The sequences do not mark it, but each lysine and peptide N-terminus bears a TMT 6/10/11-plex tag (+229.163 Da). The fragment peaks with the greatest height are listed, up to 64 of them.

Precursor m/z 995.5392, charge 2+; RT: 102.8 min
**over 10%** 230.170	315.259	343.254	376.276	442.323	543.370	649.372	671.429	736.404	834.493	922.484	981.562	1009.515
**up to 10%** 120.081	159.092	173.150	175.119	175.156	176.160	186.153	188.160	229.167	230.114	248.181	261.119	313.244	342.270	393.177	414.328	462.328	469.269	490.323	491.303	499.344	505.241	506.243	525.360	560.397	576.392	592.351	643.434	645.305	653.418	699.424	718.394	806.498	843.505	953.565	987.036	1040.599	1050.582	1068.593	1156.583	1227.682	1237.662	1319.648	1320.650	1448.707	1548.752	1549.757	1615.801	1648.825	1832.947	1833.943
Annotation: 376.276 y1 +K, 491.303 y2 +D, 592.351 y3 +T, 649.372 y4 +G, 736.404 y5 +S, 922.484 y6 +W, 1009.515 y7 +S, 1156.583 y8 +F, 1319.648 y9 +Y, 1548.752 y11 +TQ, 343.254 b1 +L, 442.323 b2 +V, 543.370 b3 +T, 671.429 b4 +Q, 834.493 b5 +Y, 981.562 b6 +F, 1068.593 b7 +S, 718.394 y5-18, 525.360 b3-18, 653.418 b4-18, 1050.582 b7-18, 315.259 a1, 414.328 a2, 643.434 a4, 806.498 a5, 953.565 a6, 1040.599 a7, 230.114 int. TQ, 393.177 int. TQY, 120.081 Imm-F, 159.092 Imm-W, 230.170 tag ion, 1320.650 y9 isotope, 1549.757 y11 isotope
Candidates:
#1 LVTQYFSWSGTDK (near certain)
Mods: only the fixed ones; Molecular formula: C87[13C]8H142N18[15N]2O26; Calculated monoisotopic mass: 1989.0613 Da; Mass error: +1.3 ppm; Bonds covered: 12 of 12; Organism: Drosophila melanogaster; Measured neutral mass: 1989.064 Da

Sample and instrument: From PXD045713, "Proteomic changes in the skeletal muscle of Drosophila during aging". Organism(s): Drosophila melanogaster. Sample conditions: run type: fraction series; strain: w1118; material: thorax (skeletal muscle), male; mixed conditions: age 1 week and 8 weeks; fraction: 15. The digesting enzyme was trypsin. These are HCD spectra acquired on Orbitrap Fusion.